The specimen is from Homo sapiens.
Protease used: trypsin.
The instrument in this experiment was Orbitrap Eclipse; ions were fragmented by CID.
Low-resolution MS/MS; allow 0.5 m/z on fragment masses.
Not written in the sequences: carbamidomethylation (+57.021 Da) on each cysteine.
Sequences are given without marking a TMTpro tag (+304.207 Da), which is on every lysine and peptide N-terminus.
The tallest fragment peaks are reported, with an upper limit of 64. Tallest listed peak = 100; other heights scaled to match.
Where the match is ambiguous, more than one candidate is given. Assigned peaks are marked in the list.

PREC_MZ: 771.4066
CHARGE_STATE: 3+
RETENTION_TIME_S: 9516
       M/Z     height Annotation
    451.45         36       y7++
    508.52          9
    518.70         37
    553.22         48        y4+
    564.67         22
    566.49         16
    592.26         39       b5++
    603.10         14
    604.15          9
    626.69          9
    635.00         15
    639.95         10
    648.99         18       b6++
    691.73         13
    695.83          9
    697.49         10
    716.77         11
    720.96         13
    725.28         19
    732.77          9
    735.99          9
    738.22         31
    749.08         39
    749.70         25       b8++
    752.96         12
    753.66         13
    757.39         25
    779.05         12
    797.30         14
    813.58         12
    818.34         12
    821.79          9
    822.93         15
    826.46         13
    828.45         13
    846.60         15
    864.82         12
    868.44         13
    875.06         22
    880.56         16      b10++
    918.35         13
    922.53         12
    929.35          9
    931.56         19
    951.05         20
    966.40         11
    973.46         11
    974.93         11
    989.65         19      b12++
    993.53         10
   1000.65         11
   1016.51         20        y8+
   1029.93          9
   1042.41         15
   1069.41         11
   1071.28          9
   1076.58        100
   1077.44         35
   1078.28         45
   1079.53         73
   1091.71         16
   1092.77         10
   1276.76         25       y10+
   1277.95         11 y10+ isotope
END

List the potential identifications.
KIADFLNSFDMSCR [very strong, 99%]